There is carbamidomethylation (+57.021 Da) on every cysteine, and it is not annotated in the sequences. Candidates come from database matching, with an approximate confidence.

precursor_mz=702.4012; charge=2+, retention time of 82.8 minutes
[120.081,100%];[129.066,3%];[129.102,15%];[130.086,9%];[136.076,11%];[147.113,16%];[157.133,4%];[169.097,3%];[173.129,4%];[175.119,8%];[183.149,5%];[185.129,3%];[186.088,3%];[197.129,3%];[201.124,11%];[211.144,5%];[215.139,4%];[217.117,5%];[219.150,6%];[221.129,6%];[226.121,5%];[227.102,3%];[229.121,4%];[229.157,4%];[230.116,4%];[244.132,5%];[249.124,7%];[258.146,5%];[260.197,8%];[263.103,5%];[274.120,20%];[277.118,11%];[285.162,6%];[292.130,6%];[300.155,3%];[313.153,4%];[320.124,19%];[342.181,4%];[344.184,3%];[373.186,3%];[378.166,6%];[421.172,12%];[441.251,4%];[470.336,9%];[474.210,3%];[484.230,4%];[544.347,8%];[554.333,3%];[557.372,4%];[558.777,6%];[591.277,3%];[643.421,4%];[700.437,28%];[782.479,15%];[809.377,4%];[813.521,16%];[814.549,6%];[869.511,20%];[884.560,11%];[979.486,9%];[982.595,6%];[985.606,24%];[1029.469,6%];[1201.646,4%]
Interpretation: GDFVTAIGVGQVIK, 99%
Chemical formula: C64H106N16O19
Precursor mass error: +4.2 ppm
Matched intensity: 53%
Backbone bonds with an ion: 9 of 13
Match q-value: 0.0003
From protein: peptidylprolyl isomerase (FKR3, A0ABP0E2A2)
Neutral mass: 1402.788 Da
Stretches of unproven order: G1-F3, G10-V12
Peak annotations: 120.081 imm F, 129.102 y1-18, 130.086 y1-17, 147.113 y1, 157.133 int(AI-28), 173.129 int(VT-28), 185.129 int(AI), 186.088 int(GQ), 201.124 int(VT), 260.197 y2, 263.103 int(DF), 292.130 a3, 320.124 b3, 342.181 int(GVGQ), 544.347 y5, 591.277 b6, 643.421 y6, 700.437 y7, 813.521 y8, 884.560 y9, 985.606 y10

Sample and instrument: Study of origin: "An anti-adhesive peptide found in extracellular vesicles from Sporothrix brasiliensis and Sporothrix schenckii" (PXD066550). The analysed material came from Sporothrix sp. Proteolysis: trypsin. The instrument in this experiment was Orbitrap Exploris 480; ions were fragmented by HCD.